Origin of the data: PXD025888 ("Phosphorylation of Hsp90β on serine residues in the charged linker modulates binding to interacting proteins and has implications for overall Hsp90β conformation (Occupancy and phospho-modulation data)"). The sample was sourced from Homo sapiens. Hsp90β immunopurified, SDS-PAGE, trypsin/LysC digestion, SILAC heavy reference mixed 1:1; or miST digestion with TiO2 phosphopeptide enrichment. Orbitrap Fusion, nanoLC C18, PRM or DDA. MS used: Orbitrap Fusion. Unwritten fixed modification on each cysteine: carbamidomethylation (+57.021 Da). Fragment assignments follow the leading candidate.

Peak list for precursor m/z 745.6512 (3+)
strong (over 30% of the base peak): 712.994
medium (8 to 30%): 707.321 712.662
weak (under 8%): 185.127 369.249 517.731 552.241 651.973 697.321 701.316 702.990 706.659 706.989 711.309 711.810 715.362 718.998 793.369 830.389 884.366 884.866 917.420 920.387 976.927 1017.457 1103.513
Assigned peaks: no ion series assigned
Candidate peptides: none found
Precursor neutral mass: 2233.932 Da